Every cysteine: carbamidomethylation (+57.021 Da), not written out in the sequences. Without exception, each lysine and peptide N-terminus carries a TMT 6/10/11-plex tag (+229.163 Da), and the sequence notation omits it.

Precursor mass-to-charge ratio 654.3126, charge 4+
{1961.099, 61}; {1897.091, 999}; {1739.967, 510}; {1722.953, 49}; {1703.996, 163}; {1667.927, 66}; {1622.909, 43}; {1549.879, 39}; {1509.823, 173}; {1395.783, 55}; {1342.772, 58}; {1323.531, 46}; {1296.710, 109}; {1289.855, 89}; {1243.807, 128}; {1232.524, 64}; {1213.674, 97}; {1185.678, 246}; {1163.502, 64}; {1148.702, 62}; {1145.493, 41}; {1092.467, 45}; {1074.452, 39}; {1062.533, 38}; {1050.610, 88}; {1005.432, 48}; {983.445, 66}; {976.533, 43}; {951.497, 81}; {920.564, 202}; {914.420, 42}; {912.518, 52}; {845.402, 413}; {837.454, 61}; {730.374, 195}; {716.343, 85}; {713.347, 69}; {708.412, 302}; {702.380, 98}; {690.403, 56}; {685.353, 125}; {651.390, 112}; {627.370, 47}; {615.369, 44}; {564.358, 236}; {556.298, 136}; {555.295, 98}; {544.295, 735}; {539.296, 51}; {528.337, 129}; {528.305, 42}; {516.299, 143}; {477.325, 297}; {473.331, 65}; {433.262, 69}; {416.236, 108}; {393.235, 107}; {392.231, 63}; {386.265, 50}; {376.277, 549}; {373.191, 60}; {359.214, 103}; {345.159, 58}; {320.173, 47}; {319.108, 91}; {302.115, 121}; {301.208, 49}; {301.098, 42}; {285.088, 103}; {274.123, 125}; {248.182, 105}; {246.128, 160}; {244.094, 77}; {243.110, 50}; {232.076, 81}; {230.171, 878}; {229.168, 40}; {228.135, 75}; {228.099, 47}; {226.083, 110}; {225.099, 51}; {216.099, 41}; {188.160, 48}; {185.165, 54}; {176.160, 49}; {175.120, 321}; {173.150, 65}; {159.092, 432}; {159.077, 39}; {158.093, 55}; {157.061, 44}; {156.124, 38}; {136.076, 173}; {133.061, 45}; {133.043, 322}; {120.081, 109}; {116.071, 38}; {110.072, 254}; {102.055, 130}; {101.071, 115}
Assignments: 101.071 Imm-Q | 102.055 Imm-E | 133.043 Imm-C(cam) | 159.092 Imm-W | 230.171 cleaved tag | 301.098 int(CSA-H2O) | 319.108 int(CSA) | 345.159 int(ACL) | 359.214 b1 | 373.191 int(CLV) | 376.277 y1 | 416.236 b2 | 477.325 y2 | 516.299 a3 | 544.295 b3 | 564.358 y3 | 651.390 y4 | 690.403 y5-H2O | 702.380 a4 | 708.412 y5 | 713.347 b4-NH3 | 730.374 b4 | 837.454 y6 | 845.402 b5 | 951.497 y7 | 1005.432 b6 | 1062.533 y8-NH3 | 1074.452 b7-H2O | 1092.467 b7 | 1145.493 b8-H2O | 1163.502 b8 | 1323.531 b9
Candidates, best first:
1. EGQWDCSACLVQNEGSSTK	near certain
Calculated mass: 2613.2205 Da
Precursor mass error: +0.3 ppm
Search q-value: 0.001
Protein's organism: Homo sapiens
Neutral mass: 2613.221 Da

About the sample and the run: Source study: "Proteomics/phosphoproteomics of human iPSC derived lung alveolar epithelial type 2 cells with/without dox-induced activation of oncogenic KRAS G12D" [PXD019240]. Species sampled: Homo sapiens. Sample conditions: strain: iPSC line with NKX2-1 GFP and SFTPC tdTomato reporters; material: iPSC-derived alveolar epithelial type 2 cells; genotype: doxycycline-inducible KRAS G12D in AAVS1; extract: whole proteome; tmt mix: doxycycline vs vehicle. Proteins were subjected to digestion with trypsin. The mass spectrometer used for acquisition was Q Exactive HF-X. The software merged each recognised isotope cluster into one peak at charge 1.